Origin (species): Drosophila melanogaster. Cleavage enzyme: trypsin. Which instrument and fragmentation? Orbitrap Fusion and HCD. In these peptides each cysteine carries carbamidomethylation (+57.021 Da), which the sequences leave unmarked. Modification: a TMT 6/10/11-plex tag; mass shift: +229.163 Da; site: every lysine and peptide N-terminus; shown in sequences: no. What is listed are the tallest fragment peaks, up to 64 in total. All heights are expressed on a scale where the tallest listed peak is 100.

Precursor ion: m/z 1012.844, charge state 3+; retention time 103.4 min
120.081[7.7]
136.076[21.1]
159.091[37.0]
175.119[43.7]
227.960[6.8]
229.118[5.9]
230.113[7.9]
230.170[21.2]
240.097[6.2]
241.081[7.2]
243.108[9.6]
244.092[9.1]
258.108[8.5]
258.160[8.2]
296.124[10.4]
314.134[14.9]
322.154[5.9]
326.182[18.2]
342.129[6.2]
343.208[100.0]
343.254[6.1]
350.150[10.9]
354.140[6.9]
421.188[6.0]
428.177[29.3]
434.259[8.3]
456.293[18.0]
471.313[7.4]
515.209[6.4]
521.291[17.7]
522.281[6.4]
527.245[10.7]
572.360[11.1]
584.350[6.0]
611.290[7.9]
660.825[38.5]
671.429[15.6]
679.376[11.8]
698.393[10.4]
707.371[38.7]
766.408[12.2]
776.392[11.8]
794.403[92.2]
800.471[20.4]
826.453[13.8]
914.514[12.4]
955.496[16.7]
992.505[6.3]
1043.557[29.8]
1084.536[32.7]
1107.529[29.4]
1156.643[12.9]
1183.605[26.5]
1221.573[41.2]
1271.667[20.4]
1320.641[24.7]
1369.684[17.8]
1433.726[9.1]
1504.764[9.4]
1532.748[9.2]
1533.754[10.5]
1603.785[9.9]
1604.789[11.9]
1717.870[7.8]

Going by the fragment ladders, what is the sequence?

Since the precursor at m/z 1012.844 has charge 3+, its neutral mass is 3035.510 Da.

y-ion ladder, read starting at the C-terminus, from H2O plus a proton (19.018):
y1 175.119: +156.101 = R
y3 343.208: +168.089 = a gap that fits A + P (order open)
y4 456.293: +113.085 = L/I
y5 584.350: +128.057 = Q
y6 698.393: +114.043 = N
y7 826.453: +128.060 = Q
y8 955.496: +129.043 = E
y9 1084.536: +129.040 = E
y10 1183.605: +99.069 = V
y11 1369.684: +186.079 = W
y12 1532.748: +163.064 = Y
y13 1603.785: +71.037 = A
From the final y ion to the whole peptide (MH+): 1432.73 = a gap (residues unknown)

b series, read from the N-terminus, starting from a proton (1.007):
b2 434.259: +433.252 = a gap that fits F + G, after taking off the terminal +229.16 (order open)
b3 521.291: +87.032 = S
b4 707.371: +186.080 = W
b5 794.403: +87.032 = S
b7 992.505: +198.102 = a gap that fits P + T (order open)
b8 1107.529: +115.024 = D
b9 1221.573: +114.044 = N
b10 1320.641: +99.068 = V
b11 1433.726: +113.085 = L/I
b12 1504.764: +71.038 = A

Partial sequence: [gap 433.252]SWS[gap 198.102]DNVLAYWVEEQNQL[gap 168.089]R. Leu and Ile weigh the same, so both are written L.

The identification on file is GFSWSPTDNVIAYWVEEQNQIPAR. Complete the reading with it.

433.252 = (+229.16)-GF (calculated 433.253)
198.102 = PT (calculated 198.100)
168.089 = PA (calculated 168.090)
Calculated mass 3035.498 Da; observed 3035.510 Da.

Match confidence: near certain
Peak assignments: 343.208 y3, 794.403 b5, 175.119 y1, 1221.573 b9, 707.371 b4, 159.091 Imm-W, 1084.536 y9, 1107.529 b8, 428.177 PTDN internal, 1183.605 y10, 1320.641 b10, 230.170 cleaved tag, 136.076 Imm-Y, 326.182 y3-NH3, 456.293 y4, 1369.684 y11, 521.291 b3, 955.496 y8, 314.134 PTD internal, 826.453 y7, 766.408 a5, 1604.789 y13 isotope, 776.392 b5-H2O, 679.376 a4, 350.150 YW internal, 527.245 PTDNV internal, 1533.754 y12 isotope, 296.124 PTD-H2O internal, 698.393 y6, 1603.785 y13, 243.108 QN internal, 1504.764 b12, 1532.748 y12, 1433.726 b11, 258.108 EQ internal, 434.259 b2, 230.113 EQ-CO internal, 120.081 Imm-F, 992.505 b7, 240.097 EQ-H2O internal, 584.350 y5, 421.188 FSW internal, 229.118 VE internal, 322.154 YW-CO internal